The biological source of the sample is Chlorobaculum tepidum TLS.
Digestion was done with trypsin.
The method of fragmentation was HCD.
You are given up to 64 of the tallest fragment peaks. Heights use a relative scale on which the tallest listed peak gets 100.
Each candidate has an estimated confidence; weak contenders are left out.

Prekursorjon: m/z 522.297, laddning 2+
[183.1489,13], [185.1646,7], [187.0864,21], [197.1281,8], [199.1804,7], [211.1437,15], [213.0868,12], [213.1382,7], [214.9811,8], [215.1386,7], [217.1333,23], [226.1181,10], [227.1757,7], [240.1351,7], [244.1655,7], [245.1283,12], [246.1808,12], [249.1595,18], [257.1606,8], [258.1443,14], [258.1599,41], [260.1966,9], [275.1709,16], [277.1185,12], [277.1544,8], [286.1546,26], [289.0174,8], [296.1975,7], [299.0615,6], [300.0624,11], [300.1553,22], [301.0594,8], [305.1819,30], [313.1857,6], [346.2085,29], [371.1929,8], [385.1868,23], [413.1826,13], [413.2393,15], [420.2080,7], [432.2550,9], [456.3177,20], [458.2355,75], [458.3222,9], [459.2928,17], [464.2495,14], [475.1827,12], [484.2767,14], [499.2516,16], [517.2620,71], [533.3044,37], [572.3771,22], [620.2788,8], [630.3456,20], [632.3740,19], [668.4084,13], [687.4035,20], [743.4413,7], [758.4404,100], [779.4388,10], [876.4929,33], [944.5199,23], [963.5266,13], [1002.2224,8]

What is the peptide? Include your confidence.
VWADILAQK (prob. 0.99)

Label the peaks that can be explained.
* 257.1606 = y2-H2O
* 258.1443 = y2-NH3
* 258.1599 = a2
* 275.1709 = y2
* 286.1546 = b2
* 300.1553 = internal-ADI
* 313.1857 = internal-LAQ
* 346.2085 = y3
* 413.2393 = internal-ADIL
* 459.2928 = y4
* 464.2495 = y8-NH3^2
* 572.3771 = y5
* 687.4035 = y6
* 758.4404 = y7
* 944.5199 = y8

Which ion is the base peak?
The ion y7 accounts for m/z 758.4404: the last 7 residues (ADILAQK), charge 1+.

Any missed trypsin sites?
Missed sites: 0.

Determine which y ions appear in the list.
y2, y3, y4, y5, y6, y7 and y8.

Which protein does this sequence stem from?
Phospho-2-dehydro-3-deoxyheptonate aldolase (aroF, Q8KDR4), residues 281 to 289.